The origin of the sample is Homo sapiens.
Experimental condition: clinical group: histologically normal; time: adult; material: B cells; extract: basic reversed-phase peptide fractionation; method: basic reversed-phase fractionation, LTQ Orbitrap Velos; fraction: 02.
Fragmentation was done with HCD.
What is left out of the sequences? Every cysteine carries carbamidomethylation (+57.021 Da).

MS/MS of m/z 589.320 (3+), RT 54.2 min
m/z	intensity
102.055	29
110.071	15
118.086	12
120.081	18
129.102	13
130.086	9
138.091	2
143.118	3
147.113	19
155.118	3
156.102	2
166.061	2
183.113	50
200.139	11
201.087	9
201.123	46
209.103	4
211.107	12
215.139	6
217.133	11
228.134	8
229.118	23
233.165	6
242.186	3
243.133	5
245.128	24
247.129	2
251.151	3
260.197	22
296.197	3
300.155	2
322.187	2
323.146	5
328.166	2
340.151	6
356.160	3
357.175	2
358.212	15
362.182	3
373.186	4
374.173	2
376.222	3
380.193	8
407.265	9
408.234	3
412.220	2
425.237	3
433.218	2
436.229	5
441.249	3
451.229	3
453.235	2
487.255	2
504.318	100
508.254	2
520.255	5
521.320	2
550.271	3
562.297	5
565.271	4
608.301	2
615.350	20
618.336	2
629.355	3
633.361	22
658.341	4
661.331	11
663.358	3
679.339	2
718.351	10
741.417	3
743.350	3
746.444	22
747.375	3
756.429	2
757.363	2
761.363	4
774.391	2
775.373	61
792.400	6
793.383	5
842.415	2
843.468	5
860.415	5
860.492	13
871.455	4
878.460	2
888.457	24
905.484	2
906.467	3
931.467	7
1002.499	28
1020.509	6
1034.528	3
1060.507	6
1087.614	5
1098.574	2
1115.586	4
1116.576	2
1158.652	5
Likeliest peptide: EVEIHAGGLNLEPFLK 0.99
Calculated monoisotopic mass: 1764.9410 Da
Intensity explained: 77%
Cleavages seen: 11 of 15
From protein: Monocyte differentiation antigen CD14 (CD14, P08571)
Location: 56-71
Protein's organism: Homo sapiens
Neutral mass: 1764.938 Da
Matched peaks: y_1 = 147.11, y_2 = 260.20, y_3 = 407.27, y_4 = 504.32, y_5 = 633.36, y_6 = 746.44, y_7 = 860.49, y_10 = 1087.61, y_11 = 1158.65, b_2 = 229.12, b_5 = 608.30, b_6 = 679.34, b_8 = 793.38, b_9 = 906.47, b_10 = 1020.51, y_1-H2O = 129.10, y_1-NH3 = 130.09, y_2-H2O = 242.19, y_5-H2O = 615.35, y_7-NH3 = 843.47, b_2-H2O = 211.11, b_3-H2O = 340.15, b_4-H2O = 453.24, b_6-H2O = 661.33, b_7-H2O = 718.35, b_8-H2O = 775.37, b_9-H2O = 888.46, b_10-H2O = 1002.50, b_11-H2O = 1115.59, b_11-NH3 = 1116.58, a_1 = 102.06, a_2 = 201.12, int. LN-CO = 200.14, int. HA = 209.10, int. EI-CO = 215.14, int. PF-CO = 217.13, int. LN = 228.13, int. EI = 243.13, int. PF = 245.13, int. IH = 251.15, int. IHA = 322.19, int. HAGG = 323.15, int. EPF-H2O = 356.16, int. NLE = 357.18, int. PFL = 358.21, int. EIH-H2O = 362.18, int. EPF = 374.17, int. EIH = 380.19, int. EIHA = 451.23, int. LEPF = 487.26, immonium H = 110.07, immonium F = 120.08